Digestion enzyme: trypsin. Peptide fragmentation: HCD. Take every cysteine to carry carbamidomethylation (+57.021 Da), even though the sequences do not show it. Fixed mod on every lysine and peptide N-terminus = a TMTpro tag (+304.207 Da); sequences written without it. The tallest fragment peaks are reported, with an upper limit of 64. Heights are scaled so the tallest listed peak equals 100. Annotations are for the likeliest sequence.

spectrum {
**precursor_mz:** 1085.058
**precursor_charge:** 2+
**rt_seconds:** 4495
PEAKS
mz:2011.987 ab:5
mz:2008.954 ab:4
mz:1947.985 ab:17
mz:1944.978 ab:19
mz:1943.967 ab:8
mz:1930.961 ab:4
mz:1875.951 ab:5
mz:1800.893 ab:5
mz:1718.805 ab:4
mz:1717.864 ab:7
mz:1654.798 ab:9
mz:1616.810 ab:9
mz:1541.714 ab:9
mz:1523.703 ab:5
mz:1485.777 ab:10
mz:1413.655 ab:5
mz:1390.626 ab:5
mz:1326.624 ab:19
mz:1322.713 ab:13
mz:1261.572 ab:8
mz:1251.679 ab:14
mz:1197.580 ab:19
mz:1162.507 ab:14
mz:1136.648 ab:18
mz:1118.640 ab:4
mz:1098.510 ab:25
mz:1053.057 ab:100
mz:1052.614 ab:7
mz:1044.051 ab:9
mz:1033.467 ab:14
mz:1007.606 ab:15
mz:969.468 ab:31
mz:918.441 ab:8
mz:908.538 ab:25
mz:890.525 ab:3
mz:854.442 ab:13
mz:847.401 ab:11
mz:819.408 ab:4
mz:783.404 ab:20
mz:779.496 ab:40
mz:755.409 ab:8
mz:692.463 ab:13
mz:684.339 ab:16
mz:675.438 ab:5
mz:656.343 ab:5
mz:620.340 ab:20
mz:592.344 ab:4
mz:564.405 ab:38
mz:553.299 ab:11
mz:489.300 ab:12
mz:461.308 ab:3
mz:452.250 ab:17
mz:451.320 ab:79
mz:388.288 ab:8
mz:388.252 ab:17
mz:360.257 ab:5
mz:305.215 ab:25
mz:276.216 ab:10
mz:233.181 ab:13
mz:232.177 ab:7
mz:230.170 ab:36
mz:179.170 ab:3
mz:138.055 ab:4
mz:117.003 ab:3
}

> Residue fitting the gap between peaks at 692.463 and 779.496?
Gap 87.033: serine (S), residue mass 87.032.

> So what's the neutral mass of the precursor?
Result 2168.101 Da; calc: (m/z − 1.00728) × 2.

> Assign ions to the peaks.
* 305.215 = whole tag
* 451.320 = y1
* 452.250 = b1
* 489.300 = b2-CH4SO
* 553.299 = b2
* 564.405 = y2
* 620.340 = b3-CH4SO
* 656.343 = a3
* 675.438 = y3-NH3
* 684.339 = b3
* 692.463 = y3
* 779.496 = y4
* 783.404 = b4-CH4SO
* 819.408 = a4
* 847.401 = b4
* 854.442 = b5-CH4SO
* 890.525 = y5-H2O
* 908.538 = y5
* 918.441 = b5
* 969.468 = b6-CH4SO
* 1007.606 = y6
* 1033.467 = b6
* 1053.057 = p-CH4SO^2
* 1098.510 = b7-CH4SO
* 1118.640 = y7-H2O
* 1136.648 = y7
* 1162.507 = b7
* 1197.580 = b8-CH4SO
* 1251.679 = y8
* 1261.572 = b8
* 1322.713 = y9
* 1326.624 = b9-CH4SO
* 1390.626 = b9
* 1413.655 = b10-CH4SO
* 1485.777 = y10
* 1541.714 = b11-CH4SO
* 1616.810 = y11
* 1654.798 = b12-CH4SO
* 1717.864 = y12
* 1718.805 = b12

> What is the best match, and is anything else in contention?
M[+15.9949]TMYADEVESQLK
Probability: 0.99

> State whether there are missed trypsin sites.
Zero missed sites.

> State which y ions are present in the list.
y1, y2, y3, y4, y5, y6, y7, y8, y9, y10, y11 and y12.